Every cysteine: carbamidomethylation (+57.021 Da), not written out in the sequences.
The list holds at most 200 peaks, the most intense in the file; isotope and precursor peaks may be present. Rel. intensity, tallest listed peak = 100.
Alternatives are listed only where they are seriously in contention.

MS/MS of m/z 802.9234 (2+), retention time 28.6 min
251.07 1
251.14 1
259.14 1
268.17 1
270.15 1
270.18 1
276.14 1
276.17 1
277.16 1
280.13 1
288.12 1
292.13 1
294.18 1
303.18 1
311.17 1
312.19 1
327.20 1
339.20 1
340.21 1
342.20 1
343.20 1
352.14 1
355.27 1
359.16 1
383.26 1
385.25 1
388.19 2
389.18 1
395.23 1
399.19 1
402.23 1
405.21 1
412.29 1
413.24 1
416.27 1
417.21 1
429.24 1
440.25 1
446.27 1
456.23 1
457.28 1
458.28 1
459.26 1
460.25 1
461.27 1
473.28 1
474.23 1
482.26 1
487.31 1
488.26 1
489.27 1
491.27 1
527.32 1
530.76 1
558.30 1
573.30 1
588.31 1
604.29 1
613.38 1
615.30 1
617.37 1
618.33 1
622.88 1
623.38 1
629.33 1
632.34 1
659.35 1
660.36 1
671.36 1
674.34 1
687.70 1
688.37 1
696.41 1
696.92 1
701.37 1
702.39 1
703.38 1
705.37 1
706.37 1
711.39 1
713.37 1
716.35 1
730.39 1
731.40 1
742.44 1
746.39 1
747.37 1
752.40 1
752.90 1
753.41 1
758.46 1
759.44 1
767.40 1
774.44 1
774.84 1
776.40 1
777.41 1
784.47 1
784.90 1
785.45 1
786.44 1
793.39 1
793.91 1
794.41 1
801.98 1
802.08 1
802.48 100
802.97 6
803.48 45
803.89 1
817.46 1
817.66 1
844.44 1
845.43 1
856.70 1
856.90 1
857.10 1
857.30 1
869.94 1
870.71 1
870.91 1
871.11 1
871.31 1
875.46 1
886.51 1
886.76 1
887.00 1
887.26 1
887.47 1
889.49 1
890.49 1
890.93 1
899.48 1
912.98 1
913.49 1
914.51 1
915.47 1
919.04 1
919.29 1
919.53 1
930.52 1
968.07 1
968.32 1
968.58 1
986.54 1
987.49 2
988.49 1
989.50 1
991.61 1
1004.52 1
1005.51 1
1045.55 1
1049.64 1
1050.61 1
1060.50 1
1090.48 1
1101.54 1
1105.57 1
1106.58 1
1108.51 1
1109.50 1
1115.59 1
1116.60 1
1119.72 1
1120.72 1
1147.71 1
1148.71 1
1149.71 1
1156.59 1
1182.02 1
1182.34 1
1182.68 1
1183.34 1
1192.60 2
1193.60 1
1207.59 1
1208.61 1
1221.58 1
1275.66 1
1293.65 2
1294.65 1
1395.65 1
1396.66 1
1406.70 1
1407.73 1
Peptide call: TPLTSTDIASMALQR
Estimated confidence: very likely, 90%
Mods: none; Elemental formula: C67H117N19O24S; Share of listed intensity explained: 9%; Bonds covered: 11 of 14; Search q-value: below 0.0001; Protein match: Uncharacterized protein (MXAN_5697, Q1D0I8); Location: 101-115; Precursor neutral mass: 1603.832 Da; Stretches of unproven order: P2-L3, M11-A12, Q14-R15
Fragment annotation: y2 303.18, y3 416.27, y6 705.37, y7 776.40, y8 889.49, y9 1004.52, y10 1105.57, y11 1192.60, y12 1293.65, y14++ 752.40, b3 312.19, b4 413.24, b7 716.35, b10 987.49, b3-H2O 294.18, b4-H2O 395.23, b5-H2O 482.26, precursor-H2O++ 793.91, int PLTSTD 615.30, y6 13C 706.37, y14++ 13C 752.90, y7 13C 777.41, precursor-H2O++ 13C 794.41, y8 13C 890.49, b10 13C 988.49, b10 13C2 989.50, y9 13C 1005.51, y11 13C 1193.60, y12 13C 1294.65

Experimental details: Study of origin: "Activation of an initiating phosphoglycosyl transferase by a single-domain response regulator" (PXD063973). Organism(s): Myxococcus xanthus DK 1622. The sample: strain: DK1622 background; material: cells. Digested with trypsin. The mass spectrometer used was Orbitrap Exploris 480, with HCD as the fragmentation method.